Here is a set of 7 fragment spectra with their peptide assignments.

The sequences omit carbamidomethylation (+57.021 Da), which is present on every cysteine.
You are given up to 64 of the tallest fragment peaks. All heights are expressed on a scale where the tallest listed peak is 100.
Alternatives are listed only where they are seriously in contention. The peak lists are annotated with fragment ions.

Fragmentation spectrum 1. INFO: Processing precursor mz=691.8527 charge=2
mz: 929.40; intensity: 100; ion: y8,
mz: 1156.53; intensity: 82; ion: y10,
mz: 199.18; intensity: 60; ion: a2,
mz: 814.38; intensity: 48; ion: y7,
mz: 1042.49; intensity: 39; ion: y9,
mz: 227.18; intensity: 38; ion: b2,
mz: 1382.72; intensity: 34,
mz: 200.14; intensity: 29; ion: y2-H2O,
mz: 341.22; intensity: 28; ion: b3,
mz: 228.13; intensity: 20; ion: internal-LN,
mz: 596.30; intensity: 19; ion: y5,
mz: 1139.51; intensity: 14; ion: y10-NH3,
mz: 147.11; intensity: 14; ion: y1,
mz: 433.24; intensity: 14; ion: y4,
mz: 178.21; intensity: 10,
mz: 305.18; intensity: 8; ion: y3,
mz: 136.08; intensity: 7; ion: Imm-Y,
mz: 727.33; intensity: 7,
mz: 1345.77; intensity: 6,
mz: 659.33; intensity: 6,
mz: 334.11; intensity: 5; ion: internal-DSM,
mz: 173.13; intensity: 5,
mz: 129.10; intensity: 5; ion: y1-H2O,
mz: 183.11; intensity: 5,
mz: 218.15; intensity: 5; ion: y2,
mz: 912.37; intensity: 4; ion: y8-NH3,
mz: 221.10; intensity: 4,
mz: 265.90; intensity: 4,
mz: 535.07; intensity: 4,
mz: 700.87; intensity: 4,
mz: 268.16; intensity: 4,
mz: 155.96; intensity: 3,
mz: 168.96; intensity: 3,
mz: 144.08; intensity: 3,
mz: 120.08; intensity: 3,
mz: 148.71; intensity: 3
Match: LLNIDSMYQSAK - 0.99
Elemental formula: C60H99N15O20S

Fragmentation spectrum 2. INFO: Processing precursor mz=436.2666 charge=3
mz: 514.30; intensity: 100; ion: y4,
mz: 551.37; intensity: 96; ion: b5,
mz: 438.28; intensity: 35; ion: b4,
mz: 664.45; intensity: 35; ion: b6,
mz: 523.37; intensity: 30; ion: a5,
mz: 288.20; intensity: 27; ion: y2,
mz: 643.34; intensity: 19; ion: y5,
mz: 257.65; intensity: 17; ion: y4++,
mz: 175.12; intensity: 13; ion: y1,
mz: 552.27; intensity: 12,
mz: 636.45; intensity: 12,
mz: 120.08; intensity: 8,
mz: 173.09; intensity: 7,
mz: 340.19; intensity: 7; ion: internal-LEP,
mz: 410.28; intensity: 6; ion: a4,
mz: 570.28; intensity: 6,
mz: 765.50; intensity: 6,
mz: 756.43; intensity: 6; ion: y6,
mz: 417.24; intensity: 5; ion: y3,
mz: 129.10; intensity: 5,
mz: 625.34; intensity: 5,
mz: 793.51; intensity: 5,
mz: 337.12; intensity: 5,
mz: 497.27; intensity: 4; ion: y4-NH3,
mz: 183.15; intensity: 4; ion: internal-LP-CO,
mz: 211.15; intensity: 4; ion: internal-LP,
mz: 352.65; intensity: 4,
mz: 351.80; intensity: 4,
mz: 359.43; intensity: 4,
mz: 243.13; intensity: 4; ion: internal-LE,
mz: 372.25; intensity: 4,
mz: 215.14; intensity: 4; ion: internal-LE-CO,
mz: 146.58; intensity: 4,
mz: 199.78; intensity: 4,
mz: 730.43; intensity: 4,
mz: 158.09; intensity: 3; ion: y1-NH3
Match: RLPALLEPELR - 0.99
Elemental formula: C59H103N17O16

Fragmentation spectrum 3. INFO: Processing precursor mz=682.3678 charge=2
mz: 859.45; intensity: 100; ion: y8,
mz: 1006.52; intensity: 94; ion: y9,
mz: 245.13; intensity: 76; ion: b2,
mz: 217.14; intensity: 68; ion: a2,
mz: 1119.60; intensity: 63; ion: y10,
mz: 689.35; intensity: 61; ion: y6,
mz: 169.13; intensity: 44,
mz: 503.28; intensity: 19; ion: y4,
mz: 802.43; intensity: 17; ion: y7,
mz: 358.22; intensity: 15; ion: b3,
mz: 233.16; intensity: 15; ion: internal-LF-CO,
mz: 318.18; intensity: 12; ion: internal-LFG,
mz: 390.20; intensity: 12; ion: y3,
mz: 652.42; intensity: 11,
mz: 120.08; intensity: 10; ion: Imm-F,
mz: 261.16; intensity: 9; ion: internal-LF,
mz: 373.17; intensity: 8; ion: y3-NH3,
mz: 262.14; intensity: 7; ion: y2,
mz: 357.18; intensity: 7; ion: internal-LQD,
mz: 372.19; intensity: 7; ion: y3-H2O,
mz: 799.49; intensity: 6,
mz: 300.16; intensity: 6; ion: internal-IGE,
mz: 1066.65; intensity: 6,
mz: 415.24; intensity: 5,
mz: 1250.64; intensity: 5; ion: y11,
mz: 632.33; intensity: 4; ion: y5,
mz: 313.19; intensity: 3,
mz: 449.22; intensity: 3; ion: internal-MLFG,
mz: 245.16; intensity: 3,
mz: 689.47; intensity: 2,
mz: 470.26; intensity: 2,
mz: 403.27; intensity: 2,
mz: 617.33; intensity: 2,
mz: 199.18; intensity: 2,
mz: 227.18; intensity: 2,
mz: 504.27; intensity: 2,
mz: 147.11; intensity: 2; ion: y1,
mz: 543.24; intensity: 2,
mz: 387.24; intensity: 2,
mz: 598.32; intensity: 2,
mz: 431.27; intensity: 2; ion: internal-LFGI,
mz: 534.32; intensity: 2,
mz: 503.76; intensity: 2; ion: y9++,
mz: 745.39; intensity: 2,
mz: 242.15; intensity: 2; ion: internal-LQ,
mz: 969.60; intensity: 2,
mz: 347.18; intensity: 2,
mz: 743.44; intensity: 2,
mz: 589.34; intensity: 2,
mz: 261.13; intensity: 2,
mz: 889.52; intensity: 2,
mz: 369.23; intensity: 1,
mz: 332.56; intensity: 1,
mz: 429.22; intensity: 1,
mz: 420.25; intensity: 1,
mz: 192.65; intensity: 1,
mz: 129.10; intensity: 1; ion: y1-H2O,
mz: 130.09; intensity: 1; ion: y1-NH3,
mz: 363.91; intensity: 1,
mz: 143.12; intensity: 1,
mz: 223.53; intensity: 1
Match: LMLFGIGELQDK - 0.99
Elemental formula: C62H102N14O18S

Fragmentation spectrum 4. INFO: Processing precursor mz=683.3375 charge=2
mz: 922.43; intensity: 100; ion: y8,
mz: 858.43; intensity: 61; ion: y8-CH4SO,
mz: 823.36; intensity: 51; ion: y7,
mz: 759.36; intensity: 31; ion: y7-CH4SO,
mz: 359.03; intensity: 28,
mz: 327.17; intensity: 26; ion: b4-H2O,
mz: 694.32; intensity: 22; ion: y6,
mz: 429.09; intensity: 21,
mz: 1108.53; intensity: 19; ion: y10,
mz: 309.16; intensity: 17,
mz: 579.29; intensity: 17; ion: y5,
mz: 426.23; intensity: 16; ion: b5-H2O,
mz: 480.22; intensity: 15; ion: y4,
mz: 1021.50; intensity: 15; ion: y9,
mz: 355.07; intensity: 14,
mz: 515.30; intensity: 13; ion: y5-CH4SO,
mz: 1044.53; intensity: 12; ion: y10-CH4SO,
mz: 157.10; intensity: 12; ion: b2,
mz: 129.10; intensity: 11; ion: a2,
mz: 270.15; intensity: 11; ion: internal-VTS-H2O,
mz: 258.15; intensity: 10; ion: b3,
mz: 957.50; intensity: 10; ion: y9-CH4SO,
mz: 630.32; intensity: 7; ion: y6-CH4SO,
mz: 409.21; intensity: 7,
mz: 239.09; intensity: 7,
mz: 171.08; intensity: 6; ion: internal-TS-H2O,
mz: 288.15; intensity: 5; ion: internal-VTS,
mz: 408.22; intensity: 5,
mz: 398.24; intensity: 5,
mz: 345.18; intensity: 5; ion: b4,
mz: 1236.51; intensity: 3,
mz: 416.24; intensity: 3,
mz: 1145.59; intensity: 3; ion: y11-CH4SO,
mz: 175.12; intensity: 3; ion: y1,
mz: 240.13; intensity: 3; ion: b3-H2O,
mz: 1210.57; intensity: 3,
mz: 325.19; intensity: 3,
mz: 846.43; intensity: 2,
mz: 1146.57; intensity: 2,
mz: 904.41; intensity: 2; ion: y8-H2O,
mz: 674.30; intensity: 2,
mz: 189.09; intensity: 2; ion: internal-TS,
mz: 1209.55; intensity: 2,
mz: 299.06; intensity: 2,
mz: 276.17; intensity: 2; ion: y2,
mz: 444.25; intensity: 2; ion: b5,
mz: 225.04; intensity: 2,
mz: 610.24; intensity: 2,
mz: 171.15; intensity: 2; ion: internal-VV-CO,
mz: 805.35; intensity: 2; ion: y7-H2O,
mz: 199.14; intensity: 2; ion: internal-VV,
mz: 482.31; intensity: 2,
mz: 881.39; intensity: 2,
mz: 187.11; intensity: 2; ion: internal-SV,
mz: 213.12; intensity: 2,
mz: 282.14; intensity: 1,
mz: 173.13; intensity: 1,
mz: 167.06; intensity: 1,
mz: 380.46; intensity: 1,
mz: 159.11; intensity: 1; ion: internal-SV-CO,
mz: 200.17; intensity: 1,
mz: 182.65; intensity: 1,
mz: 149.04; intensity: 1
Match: GVTSVVEDVGM(ox)TR - 0.99
Elemental formula: C55H96N16O22S

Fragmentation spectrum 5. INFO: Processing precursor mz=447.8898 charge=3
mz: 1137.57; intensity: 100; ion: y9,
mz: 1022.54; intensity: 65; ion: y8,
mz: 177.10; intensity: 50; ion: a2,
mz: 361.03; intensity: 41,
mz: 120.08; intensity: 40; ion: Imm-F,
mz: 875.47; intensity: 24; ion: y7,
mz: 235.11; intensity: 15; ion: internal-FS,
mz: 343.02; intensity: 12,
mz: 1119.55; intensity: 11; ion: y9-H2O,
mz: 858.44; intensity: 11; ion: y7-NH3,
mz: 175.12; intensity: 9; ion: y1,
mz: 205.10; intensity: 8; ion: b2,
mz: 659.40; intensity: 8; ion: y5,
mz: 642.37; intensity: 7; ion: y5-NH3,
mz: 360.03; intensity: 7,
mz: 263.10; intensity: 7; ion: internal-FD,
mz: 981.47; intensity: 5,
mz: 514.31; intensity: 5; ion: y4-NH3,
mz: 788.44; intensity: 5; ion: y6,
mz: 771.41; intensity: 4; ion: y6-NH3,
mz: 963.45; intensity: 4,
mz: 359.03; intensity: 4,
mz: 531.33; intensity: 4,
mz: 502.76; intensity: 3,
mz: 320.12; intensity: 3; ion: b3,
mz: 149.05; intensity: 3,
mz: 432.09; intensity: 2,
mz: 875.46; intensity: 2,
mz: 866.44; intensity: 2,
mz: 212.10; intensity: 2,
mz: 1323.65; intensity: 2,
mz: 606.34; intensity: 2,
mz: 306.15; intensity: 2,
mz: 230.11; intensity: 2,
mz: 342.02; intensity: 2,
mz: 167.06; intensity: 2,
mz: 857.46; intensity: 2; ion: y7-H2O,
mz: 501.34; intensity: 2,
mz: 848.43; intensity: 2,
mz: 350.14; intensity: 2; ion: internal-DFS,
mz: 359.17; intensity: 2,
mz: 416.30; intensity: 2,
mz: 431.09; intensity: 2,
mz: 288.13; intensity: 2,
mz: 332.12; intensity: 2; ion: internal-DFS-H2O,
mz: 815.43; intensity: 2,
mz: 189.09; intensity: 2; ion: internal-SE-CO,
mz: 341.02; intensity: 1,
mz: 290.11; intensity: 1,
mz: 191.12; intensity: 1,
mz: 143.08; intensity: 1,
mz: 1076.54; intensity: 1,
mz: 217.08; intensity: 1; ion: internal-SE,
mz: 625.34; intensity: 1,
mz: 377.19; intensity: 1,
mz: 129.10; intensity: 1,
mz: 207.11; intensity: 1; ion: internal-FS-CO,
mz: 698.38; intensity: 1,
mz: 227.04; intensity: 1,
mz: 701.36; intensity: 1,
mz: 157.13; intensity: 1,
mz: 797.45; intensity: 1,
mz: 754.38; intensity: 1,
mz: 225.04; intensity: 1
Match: GFDFSEQSIRR - 0.99
Elemental formula: C58H88N18O19

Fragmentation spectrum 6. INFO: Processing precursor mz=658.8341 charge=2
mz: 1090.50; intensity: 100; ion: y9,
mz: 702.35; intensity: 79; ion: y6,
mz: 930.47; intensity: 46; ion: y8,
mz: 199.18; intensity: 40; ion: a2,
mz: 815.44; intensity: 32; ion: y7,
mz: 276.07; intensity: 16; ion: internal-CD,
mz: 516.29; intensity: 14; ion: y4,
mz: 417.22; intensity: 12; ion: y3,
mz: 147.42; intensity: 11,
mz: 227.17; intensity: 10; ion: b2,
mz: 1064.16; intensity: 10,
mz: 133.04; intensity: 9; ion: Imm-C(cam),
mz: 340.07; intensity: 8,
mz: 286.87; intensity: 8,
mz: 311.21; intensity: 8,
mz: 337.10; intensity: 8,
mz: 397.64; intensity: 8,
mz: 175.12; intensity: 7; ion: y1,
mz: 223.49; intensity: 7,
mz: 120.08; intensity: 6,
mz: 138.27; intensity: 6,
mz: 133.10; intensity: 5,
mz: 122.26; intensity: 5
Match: LLCDLGEVNQR - 0.99
Elemental formula: C54H93N17O19S

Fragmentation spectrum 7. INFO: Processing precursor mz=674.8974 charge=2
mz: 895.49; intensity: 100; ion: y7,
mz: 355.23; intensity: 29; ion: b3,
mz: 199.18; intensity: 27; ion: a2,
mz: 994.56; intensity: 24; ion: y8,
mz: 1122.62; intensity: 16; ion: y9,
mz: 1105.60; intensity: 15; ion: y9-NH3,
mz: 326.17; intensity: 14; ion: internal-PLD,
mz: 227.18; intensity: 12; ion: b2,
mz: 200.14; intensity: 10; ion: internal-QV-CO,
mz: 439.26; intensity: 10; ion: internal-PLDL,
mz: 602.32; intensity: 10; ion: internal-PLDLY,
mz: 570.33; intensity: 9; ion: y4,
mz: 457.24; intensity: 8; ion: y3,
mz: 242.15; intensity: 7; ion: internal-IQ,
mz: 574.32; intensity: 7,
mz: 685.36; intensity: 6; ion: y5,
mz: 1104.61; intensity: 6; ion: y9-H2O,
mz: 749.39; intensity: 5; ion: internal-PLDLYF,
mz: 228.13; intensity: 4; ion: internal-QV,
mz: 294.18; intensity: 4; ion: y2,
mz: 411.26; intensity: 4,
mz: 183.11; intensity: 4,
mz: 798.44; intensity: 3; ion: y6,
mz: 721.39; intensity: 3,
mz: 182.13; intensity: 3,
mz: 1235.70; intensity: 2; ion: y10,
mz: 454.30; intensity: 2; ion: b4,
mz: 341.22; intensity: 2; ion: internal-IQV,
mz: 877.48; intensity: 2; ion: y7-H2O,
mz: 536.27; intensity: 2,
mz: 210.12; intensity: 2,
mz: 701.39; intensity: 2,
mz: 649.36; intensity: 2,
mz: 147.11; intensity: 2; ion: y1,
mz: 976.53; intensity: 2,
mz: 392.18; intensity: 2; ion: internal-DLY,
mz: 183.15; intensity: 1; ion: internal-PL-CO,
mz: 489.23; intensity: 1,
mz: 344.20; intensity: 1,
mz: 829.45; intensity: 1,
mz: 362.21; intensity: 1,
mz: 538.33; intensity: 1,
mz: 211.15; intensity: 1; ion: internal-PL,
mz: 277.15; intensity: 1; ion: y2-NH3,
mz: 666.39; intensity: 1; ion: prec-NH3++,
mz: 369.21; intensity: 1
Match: IIQVPLDLYFK - 0.99
Elemental formula: C67H105N13O16

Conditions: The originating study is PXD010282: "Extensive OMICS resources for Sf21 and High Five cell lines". Organisms in this study: Spodoptera frugiperda and Trichoplusia ni. Digest: trypsin. The software merged each recognised isotope cluster into one peak at charge 1.